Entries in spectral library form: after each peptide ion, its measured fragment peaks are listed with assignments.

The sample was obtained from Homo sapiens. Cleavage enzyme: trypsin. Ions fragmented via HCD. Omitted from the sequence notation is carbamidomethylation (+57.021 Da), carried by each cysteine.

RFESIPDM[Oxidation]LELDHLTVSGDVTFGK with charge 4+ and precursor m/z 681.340
199.181 = 11
201.124 = 13 [int. SI]
204.135 = 17 [y2]
213.088 = 18 [int. PD]
213.160 = 15
215.139 = 7 [int. LT]
331.199 = 14
351.204 = 18 [y3]
360.123 = 21 [int. PDM[Oxidation]]
433.221 = 10 [b3]
452.254 = 19 [y4]
460.248 = 12
484.217 = 14
492.260 = 8 [a4]
502.242 = 15 [b4-H2O]
520.252 = 53 [b4]
551.322 = 13 [y5]
582.272 = 8
605.343 = 61 [a5]
612.800 = 9
633.337 = 100 [b5]
685.405 = 7
697.343 = 11 [y19+++]
698.364 = 9
715.891 = 10
716.388 = 13
723.372 = 17 [y7]
754.378 = 7
800.376 = 8 [b13++]
800.897 = 7 [y15-NH3++]
801.398 = 10 [y15-NH3++ iso1]
801.917 = 8
803.409 = 8
809.414 = 12 [y15++]
810.403 = 40 [y8]
830.356 = 9
845.425 = 46 [b7]
858.449 = 10
858.938 = 14
859.440 = 25
865.956 = 14 [y16++]
866.947 = 8
877.436 = 7
898.443 = 12 [b15-H2O++]
907.458 = 10
909.467 = 16 [y9]
915.474 = 19
936.467 = 12
939.470 = 7 [y17++]
950.488 = 12
951.458 = 8
964.993 = 12
992.482 = 15
993.521 = 12
997.486 = 9
1006.507 = 9
1007.492 = 7
1010.517 = 34 [y10]
1013.534 = 18
1045.510 = 11 [y19++]
1092.606 = 8
1123.602 = 11 [y11]
1136.549 = 12
1220.637 = 8
Probability correct: 99%

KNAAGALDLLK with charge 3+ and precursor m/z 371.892
84.045 = 3
84.082 = 18 [Imm-K-NH3]
86.097 = 100 [Imm-L/I]
88.040 = 2 [Imm-D]
91.058 = 11
101.072 = 3
102.056 = 2
103.055 = 2
110.072 = 8
120.081 = 57
129.055 = 2
129.066 = 2
129.103 = 20 [y1-H2O]
130.087 = 12 [y1-NH3]
131.118 = 12
136.062 = 2
147.113 = 17 [y1]
175.119 = 12
183.114 = 3
185.166 = 2
187.145 = 2 [y3++]
197.106 = 2
197.129 = 3
199.181 = 5
200.140 = 2
201.124 = 7
208.098 = 2
213.161 = 2
225.099 = 7
225.124 = 4
227.176 = 2
229.118 = 5
233.165 = 6
242.150 = 10 [int. GAL]
251.150 = 2
260.198 = 7 [y2]
268.980 = 2
271.178 = 4
285.010 = 15
288.204 = 5
303.204 = 5
305.705 = 4
314.182 = 2 [b3]
338.183 = 4
342.202 = 2 [int. LDL]
355.070 = 13
384.223 = 6
401.288 = 10
418.231 = 3
427.742 = 6 [b9++]
442.241 = 4 [b5]
488.309 = 6 [y4]
496.256 = 2 [b6-NH3]
500.356 = 28
513.281 = 5 [b6]
514.374 = 2
517.297 = 4
601.394 = 3 [y5]
611.390 = 7
628.416 = 8
630.385 = 7
651.431 = 2
652.428 = 2
672.435 = 2 [y6]
Probability correct: 98%

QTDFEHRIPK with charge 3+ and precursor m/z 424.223
88.040 = 17 [Imm-D]
101.072 = 20 [a1]
102.056 = 30 [Imm-E]
110.072 = 47 [Imm-H]
112.087 = 11 [Imm-R-NH3]
113.071 = 12
115.087 = 8
120.081 = 64 [Imm-F]
129.066 = 13
129.103 = 76 [y1-H2O]
130.066 = 26
130.086 = 34 [y1-NH3]
131.082 = 14
132.081 = 21
136.062 = 56
136.076 = 18
140.071 = 17
141.066 = 10
143.119 = 10
147.113 = 53 [y1]
152.058 = 14
157.061 = 9
157.134 = 12
159.077 = 15
159.092 = 66
170.060 = 63
175.120 = 31
183.150 = 14
185.092 = 15
187.088 = 12
187.144 = 11
200.144 = 13
201.123 = 24
226.156 = 11 [y2-H2O]
229.119 = 9
235.108 = 10
244.166 = 29 [y2]
255.150 = 45
258.145 = 14
260.197 = 11
272.176 = 52
283.144 = 10
288.204 = 18
322.188 = 10
325.710 = 19 [y5++]
363.189 = 27
402.199 = 17
416.201 = 24
417.249 = 15
418.218 = 20 [parent-H2O+++]
448.705 = 18 [b7-H2O++]
456.249 = 10
463.766 = 11 [y7++]
521.278 = 15 [y8++]
530.326 = 17
549.253 = 100
617.344 = 9
638.289 = 12
645.356 = 16
650.410 = 11 [y5]
662.337 = 69
688.387 = 17
742.378 = 8
779.445 = 8 [y6]
Probability correct: 99%

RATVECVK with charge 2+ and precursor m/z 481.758
70.066 = 26
72.082 = 45 [Imm-V]
74.061 = 4 [Imm-T]
84.045 = 8 [Imm-E-H2O]
84.082 = 52 [Imm-K-NH3]
86.097 = 23
101.072 = 5
101.108 = 3 [Imm-K]
102.056 = 12 [Imm-E]
110.072 = 15
112.051 = 8
112.087 = 6 [Imm-R-NH3]
115.087 = 2
116.017 = 4
120.081 = 4
129.066 = 3
129.103 = 100 [y1-H2O]
130.087 = 36 [y1-NH3]
133.043 = 26 [Imm-C(cam)]
136.062 = 7
136.076 = 4
141.102 = 3
147.113 = 56 [y1]
157.109 = 4
158.093 = 2
175.120 = 12
185.093 = 2
187.145 = 4
199.108 = 2
201.124 = 5
216.135 = 7
232.112 = 3
246.182 = 8 [y2]
248.161 = 3
253.093 = 3
255.146 = 2
258.145 = 3
279.156 = 6 [b5++]
289.162 = 3
313.667 = 6
333.178 = 5
369.181 = 2
376.220 = 3
406.212 = 6 [y3]
423.720 = 14
428.263 = 7 [b4]
454.267 = 3
472.742 = 2
473.245 = 9 [parent-NH3++]
514.259 = 3
529.308 = 3 [a5]
557.306 = 27 [b5]
574.331 = 3
587.279 = 4
626.330 = 11
629.295 = 3
689.330 = 5
700.318 = 4
717.337 = 22 [b6]
746.447 = 11
788.410 = 16 [a7]
815.355 = 3
816.399 = 7 [b7]
834.403 = 2
Probability correct: 99%

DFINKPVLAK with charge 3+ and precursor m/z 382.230
84.045 = 7
84.082 = 23 [Imm-K-NH3]
86.097 = 100 [Imm-L/I]
88.040 = 7 [a1]
102.056 = 6
110.072 = 13
112.088 = 3
115.087 = 3
120.081 = 37 [Imm-F]
129.103 = 42 [y1-H2O]
130.066 = 5
130.087 = 14 [y1-NH3]
136.062 = 9
136.076 = 6
147.113 = 18 [y1]
152.057 = 17
157.134 = 3
169.134 = 8 [int. PV-CO]
175.087 = 9
175.119 = 16
183.150 = 3
187.146 = 4
197.129 = 8 [int. PV]
199.182 = 3
204.135 = 4
205.660 = 7
209.092 = 4
215.140 = 9
217.099 = 3
218.150 = 6 [y2]
226.119 = 5
233.166 = 4
235.108 = 32 [a2]
242.185 = 4
243.141 = 3
255.195 = 3
260.196 = 4
263.103 = 5 [b2]
272.137 = 3
289.163 = 7
310.214 = 4 [int. PVL]
312.158 = 3
327.810 = 9
331.235 = 4 [y3]
341.256 = 3
345.821 = 19
351.204 = 6
353.219 = 5
363.826 = 9
364.824 = 3
385.251 = 5 [y7++]
401.699 = 2
435.272 = 5
491.236 = 9
516.313 = 2
521.310 = 6
527.356 = 14 [y5]
550.299 = 11
606.265 = 11
650.344 = 4
651.349 = 8
655.453 = 4 [y6]
769.495 = 3 [y7]
802.384 = 3
Probability correct: 99%